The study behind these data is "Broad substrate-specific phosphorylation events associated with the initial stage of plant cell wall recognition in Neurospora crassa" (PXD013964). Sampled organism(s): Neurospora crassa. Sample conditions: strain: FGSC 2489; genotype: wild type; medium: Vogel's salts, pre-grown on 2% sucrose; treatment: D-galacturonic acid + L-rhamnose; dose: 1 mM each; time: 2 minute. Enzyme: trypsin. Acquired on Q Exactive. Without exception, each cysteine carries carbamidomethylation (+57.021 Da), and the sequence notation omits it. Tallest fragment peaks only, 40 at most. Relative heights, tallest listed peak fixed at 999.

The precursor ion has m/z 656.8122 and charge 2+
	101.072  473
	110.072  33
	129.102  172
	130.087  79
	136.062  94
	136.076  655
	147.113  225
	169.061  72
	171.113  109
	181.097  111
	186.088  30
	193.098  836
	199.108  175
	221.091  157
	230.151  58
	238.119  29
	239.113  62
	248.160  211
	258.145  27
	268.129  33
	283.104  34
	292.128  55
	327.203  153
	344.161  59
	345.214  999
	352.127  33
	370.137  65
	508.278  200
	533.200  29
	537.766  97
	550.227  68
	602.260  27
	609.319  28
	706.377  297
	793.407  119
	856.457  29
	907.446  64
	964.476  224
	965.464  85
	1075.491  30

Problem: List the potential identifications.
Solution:
* GYQGNSPTYPTK	0.99

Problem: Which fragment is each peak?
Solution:
147.113 → y1
248.160 → y2
345.214 → y3
508.278 → y4
609.319 → y5
706.377 → y6
793.407 → y7
907.446 → y8
964.476 → y9
221.091 → b2
129.102 → y1-H2O
130.087 → y1-NH3
230.151 → y2-H2O
327.203 → y3-H2O
1075.491 → y10-NH3
537.766 → y10-H2O²⁺
193.098 → a2
171.113 → internal PT-CO
181.097 → internal PT-H2O
186.088 → internal QG
199.108 → internal PT
292.128 → internal YQ
101.072 → immonium Q
136.076 → immonium Y

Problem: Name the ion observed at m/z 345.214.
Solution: The ion y3 accounts for m/z 345.214: the last 3 residues (PTK), charge 1+.

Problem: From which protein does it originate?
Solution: Poly(A)+ RNA export protein (NCU04288, Q7S7P1), residues 326 to 337.

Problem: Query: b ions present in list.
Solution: b2.